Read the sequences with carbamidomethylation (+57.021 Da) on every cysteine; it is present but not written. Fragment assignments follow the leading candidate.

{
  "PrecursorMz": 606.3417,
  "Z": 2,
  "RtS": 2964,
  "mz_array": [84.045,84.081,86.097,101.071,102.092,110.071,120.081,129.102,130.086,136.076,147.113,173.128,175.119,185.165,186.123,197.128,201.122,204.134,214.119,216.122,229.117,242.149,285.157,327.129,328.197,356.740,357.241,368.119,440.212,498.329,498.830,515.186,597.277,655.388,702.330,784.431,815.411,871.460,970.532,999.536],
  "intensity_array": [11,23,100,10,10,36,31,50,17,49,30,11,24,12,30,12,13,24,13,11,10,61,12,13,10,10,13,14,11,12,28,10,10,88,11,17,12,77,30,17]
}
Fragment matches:
ion	m/z
y1	175.119
y6	655.388
y6^2	328.197
y7	784.431
y8	871.460
y9	970.532
b3	242.149
a2	101.071
immonium E-H2O	84.045
immonium L/I	86.097
Likeliest peptide: GAIVSEPAIQAR (confidence 90%)
Modifications: none; Calculated monoisotopic mass: 1210.6670 Da; Precursor error: +1.5 ppm; Share of listed intensity explained: 44%; Bond coverage: 5 of 11; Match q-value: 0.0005; Source protein: Kinesin-like protein KIF13A (Kif13a, Q9EQW7); Neutral mass: 1210.669 Da

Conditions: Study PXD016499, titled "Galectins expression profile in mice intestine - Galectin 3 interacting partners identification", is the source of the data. Taxon: Mus musculus. Sample conditions: strain: C57BL/6; material: jejunum enterocytes. Enzyme used for proteolysis: trypsin. Precursors were fragmented using HCD.